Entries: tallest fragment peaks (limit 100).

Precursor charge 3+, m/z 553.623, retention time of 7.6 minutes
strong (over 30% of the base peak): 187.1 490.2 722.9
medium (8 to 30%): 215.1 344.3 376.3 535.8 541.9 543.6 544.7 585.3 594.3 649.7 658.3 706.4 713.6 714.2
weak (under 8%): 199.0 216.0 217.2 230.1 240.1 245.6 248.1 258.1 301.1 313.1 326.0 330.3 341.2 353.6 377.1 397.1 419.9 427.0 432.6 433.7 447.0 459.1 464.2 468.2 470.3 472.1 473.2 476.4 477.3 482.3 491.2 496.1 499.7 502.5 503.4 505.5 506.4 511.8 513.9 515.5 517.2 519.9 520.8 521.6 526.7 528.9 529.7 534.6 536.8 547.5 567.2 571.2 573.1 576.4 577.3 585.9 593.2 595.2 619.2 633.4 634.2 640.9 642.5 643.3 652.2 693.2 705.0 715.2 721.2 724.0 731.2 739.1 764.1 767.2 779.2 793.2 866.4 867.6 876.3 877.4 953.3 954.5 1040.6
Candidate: TLEQTGHVSSENK[+229.1629] [99%]
Modified residues: a TMT 6/10/11-plex tag on K13
Calculated monoisotopic mass: 1657.8474 Da
Bonds covered: 9 of 12
From protein: Ras GTPase-activating-like protein IQGAP2 (IQGAP2, Q13576)
Position in protein: 1380-1392
Taxon: Homo sapiens
Assigned peaks:
* 187.1 = a2+
* 215.1 = b2+
* 344.3 = b3+
* 376.3 = y1+
* 472.1 = b4+
* 490.2 = y2+
* 491.2 = y2+ 13C
* 520.8 = b10++
* 543.6 = y8++
* 573.1 = b5+
* 585.3 = b11++ or y9-H2O++
* 594.3 = y9++
* 619.2 = y3+
* 642.5 = b12++
* 649.7 = y10-H2O++ or y10-NH3++
* 658.3 = y10++
* 706.4 = y4+
* 714.2 = y11-NH3++ or y11-H2O++
* 722.9 = y11++
* 866.4 = b8+
* 867.6 = b8+ 13C
* 1040.6 = b10+

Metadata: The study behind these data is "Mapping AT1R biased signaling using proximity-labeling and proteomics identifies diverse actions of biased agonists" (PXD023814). The sample derives from Homo sapiens. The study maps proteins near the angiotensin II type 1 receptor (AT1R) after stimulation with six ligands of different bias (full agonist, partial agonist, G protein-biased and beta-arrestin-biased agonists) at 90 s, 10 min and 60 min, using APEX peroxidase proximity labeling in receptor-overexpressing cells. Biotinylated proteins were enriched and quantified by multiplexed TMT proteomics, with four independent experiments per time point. Proteins were subjected to digestion with trypsin. Frag. method: CID. Fragment m/z values are accurate only to about 0.5.